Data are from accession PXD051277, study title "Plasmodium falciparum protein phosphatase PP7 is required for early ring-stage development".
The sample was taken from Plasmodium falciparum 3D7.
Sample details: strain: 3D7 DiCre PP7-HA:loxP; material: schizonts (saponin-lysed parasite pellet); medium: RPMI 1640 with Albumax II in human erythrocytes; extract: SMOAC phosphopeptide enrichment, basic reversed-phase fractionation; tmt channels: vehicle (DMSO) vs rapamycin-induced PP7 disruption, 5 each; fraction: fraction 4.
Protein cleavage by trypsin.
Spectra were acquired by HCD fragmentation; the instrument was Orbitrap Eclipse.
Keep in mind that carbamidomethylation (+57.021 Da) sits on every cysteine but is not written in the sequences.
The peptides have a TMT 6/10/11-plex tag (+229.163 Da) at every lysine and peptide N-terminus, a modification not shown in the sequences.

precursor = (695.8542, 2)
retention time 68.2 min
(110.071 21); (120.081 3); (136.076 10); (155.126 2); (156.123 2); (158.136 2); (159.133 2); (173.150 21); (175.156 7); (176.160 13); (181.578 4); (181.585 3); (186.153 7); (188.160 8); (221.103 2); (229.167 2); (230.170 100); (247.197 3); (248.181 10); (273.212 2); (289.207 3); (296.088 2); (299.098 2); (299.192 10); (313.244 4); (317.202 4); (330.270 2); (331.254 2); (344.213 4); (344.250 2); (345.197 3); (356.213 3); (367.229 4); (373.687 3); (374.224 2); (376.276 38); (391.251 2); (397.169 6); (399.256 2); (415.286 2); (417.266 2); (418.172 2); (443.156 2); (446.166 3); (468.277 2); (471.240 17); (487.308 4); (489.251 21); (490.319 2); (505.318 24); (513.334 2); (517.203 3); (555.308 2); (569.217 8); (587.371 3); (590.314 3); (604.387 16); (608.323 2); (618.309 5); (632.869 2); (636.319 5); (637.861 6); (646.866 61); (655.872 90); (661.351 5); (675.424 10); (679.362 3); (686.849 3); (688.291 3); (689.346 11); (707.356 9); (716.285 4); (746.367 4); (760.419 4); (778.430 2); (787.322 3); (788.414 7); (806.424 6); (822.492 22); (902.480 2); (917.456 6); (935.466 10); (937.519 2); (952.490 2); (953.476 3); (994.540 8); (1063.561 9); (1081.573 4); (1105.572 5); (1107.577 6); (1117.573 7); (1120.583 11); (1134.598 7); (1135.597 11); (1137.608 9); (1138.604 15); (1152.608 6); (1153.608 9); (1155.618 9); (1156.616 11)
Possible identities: {"S(ph)GDFAVEK": "almost certain"}
PTMs: phosphorylation on S1 | Chemical formula: C53[13C]8H98N11[15N]2O21P | Calculated monoisotopic mass: 1389.6947 Da | Mass error: -0.6 ppm | Intensity explained: 42% | Protein match: Ubiquitin carboxyl-terminal hydrolase 1, putative (PF3D7_0104300, Q8I296) | Location: 1280-1287 | Species: Plasmodium falciparum | Neutral mass: 1389.694 Da | Peptide ends: one end was not made by the enzyme | Stretches of unproven order: none
Fragment assignments:
imm. F 120.08
cleaved tag 230.17
b2-H3PO4 356.21
y1 376.28
b1 397.17
b3-H3PO4 471.24
y2-H2O 487.31
y2 505.32
b3 569.22
y3 604.39
b4-H3PO4 618.31
prec-H3PO4++ 646.87
y4 675.42
prec-H2O++ 686.85
a4 688.29
b5-H3PO4 689.35
b4 716.29
b5 787.32
b6-H3PO4 788.41
y5 822.49
b7-H3PO4 917.46
y6 937.52
y7 994.54